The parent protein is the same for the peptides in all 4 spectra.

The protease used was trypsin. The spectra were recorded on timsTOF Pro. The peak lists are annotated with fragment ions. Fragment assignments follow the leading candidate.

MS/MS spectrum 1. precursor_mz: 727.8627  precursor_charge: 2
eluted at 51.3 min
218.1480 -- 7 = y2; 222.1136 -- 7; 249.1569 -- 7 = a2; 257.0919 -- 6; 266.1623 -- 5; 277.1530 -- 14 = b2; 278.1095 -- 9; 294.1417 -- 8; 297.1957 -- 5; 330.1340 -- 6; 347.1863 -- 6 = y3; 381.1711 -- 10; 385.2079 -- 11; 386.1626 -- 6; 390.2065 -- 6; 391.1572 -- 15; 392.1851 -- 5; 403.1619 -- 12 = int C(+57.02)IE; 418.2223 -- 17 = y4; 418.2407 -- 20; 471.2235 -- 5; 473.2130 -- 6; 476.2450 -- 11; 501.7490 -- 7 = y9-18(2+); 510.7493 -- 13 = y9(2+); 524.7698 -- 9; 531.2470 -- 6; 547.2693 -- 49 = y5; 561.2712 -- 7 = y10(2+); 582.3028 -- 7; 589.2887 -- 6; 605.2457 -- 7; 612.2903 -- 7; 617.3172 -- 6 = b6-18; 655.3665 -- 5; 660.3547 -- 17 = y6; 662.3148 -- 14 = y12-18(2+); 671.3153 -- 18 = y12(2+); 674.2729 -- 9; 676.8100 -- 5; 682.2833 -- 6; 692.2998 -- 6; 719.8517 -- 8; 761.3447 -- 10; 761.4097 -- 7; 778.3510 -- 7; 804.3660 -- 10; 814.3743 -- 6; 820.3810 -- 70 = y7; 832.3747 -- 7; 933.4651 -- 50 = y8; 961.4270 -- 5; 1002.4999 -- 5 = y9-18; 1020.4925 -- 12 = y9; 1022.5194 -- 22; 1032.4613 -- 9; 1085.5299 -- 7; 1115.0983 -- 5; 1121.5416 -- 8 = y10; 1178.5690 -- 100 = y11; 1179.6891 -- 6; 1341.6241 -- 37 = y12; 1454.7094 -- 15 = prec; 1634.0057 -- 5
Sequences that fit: {"IYGTSIC(+57.02)IEAEAK": "secure"}

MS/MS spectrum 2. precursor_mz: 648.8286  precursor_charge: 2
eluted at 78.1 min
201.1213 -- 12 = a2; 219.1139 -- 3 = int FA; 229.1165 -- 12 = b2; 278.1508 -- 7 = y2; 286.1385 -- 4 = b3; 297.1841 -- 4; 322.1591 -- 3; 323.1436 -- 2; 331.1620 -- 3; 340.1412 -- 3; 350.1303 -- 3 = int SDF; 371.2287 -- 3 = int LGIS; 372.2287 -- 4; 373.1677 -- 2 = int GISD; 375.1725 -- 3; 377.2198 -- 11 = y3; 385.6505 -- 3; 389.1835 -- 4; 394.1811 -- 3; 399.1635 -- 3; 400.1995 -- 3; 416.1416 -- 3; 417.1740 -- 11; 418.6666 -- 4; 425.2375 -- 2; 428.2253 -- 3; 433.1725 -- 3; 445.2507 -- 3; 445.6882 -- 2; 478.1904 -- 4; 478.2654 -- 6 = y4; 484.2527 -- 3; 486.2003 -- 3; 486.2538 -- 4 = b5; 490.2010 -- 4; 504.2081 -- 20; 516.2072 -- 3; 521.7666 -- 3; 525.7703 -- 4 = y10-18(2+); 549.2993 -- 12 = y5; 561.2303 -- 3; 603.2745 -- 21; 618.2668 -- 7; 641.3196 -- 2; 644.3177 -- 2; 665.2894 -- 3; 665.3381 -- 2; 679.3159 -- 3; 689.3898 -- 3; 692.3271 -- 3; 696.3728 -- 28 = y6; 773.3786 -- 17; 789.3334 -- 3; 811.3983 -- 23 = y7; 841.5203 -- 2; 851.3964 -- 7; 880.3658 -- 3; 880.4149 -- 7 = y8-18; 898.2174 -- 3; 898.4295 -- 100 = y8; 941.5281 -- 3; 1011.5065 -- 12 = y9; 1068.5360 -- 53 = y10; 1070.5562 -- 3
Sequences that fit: {"DLGISDFATVMK": "secure"}

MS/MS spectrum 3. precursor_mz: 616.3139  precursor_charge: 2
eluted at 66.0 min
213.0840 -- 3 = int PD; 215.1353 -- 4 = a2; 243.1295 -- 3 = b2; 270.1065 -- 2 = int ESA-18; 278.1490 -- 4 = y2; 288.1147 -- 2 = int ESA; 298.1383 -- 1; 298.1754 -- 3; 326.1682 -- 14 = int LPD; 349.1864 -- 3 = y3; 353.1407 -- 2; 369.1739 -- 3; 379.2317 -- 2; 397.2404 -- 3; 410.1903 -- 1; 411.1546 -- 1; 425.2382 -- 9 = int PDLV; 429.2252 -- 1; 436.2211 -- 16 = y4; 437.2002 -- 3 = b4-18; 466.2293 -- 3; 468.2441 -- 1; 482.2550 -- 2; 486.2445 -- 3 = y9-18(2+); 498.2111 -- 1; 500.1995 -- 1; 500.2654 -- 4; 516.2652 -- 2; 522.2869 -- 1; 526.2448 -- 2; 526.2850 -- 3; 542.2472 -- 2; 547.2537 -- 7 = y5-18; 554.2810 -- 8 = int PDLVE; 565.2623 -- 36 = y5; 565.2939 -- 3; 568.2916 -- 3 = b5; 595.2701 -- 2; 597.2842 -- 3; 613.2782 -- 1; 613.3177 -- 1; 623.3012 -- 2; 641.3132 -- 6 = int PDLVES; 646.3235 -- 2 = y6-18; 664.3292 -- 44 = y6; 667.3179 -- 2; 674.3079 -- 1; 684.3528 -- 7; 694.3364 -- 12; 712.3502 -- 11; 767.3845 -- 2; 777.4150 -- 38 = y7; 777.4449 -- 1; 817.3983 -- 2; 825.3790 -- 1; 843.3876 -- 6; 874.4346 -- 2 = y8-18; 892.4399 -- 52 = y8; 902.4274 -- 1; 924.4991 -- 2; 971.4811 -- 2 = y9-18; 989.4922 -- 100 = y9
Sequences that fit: {"ELPDLVESAMK": "secure"}

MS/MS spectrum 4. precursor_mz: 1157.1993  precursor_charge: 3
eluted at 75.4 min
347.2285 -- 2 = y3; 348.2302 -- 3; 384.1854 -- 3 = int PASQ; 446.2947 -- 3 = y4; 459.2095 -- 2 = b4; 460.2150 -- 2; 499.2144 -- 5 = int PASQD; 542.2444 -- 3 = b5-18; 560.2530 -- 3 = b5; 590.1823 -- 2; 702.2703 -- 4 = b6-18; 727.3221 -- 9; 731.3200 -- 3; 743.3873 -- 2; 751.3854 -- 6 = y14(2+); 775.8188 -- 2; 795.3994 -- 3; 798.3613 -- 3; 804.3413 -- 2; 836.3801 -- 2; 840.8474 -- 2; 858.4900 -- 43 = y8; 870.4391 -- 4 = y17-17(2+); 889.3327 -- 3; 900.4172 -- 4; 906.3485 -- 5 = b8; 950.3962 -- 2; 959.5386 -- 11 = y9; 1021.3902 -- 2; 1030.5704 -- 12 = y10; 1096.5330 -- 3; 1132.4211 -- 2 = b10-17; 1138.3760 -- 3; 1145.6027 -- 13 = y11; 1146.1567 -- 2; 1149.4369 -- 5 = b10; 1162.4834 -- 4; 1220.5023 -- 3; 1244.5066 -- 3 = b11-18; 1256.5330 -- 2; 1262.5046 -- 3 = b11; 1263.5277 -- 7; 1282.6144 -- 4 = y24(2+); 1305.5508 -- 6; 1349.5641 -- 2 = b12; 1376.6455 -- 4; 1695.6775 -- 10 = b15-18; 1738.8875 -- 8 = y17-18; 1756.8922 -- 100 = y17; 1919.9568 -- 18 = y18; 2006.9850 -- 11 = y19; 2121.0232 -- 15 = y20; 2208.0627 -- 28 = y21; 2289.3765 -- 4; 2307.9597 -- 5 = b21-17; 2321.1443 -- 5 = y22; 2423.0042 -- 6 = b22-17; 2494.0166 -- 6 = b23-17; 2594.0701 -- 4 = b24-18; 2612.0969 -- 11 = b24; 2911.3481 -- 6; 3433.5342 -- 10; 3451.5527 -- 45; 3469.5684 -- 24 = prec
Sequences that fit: {"DEITTC(+57.02)GENELSNSYPASQDLDATPESVVTVK": "secure"}

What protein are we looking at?
Vitellogenin 3, phosvitinless (vtg3, A0A6P6KWK8, Carassius auratus).

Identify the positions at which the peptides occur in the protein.
ELPDLVESAMK (43-53), DLGISDFATVMK (700-711), IYGTSICIEAEAK (968-980), DEITTCGENELSNSYPASQDLDATPESVVTVK (1045-1076).

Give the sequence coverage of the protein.
68 of the 1254 residues, or 5%.